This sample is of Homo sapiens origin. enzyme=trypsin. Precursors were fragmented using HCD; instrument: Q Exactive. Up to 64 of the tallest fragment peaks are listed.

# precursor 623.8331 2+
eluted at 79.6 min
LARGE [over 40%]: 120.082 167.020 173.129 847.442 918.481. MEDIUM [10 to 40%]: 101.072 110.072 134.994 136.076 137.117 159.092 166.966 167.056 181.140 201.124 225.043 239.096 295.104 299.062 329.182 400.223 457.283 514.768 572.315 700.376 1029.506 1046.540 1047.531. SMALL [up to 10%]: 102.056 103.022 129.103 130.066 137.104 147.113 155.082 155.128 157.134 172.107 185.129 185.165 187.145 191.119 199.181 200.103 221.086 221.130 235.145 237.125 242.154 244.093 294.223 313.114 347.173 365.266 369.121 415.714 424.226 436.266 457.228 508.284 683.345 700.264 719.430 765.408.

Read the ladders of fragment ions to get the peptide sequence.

Charge 2+ and m/z 623.8331 put the neutral mass of the precursor at 1245.652 Da.

y-ion ladder, read starting at the C-terminus, from H2O plus a proton (19.018):
y1 181.140: +162.122 = R(+6.02)
y2 294.223: +113.083 = L/I
y3 457.283: +163.060 = Y
y4 572.315: +115.032 = D
y5 700.376: +128.061 = Q
y6 847.442: +147.066 = F
y7 918.481: +71.039 = A
y8 1046.540: +128.059 = Q
How far from the last y ion to MH+? 200.12 = a gap that fits L/I + S, or T + V (order open)

b ladder as read from the N-terminus, with a proton (1.007) as the base:
b2 201.124: +200.117 = a gap that fits L/I + S, or T + V (order open)
b3 329.182: +128.058 = Q
b4 400.223: +71.041 = A

Putting the steps together: [200.117]QAFQDYLR[+6.0201]. This is not a full sequence. L is written for L/I.

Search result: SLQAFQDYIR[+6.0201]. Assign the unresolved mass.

200.117 = SL (calculated 200.116)
Calculated mass 1245.645 Da; observed 1245.652 Da.

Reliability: 99%
What each peak is:
m/z 101.072: Imm-Q
m/z 120.082: Imm-F
m/z 136.076: Imm-Y
m/z 172.107: internal-QA-CO
m/z 173.129: a2
m/z 181.140: y1
m/z 200.103: internal-QA
m/z 201.124: b2
m/z 244.093: internal-QD
m/z 294.223: y2
m/z 329.182: b3
m/z 347.173: internal-QAF
m/z 400.223: b4
m/z 415.714: y6-NH3²⁺
m/z 424.226: y6²⁺
m/z 457.283: y3
m/z 514.768: y8-H2O²⁺
m/z 572.315: y4
m/z 683.345: y5-NH3
m/z 700.376: y5
m/z 847.442: y6
m/z 918.481: y7
m/z 1029.506: y8-NH3
m/z 1046.540: y8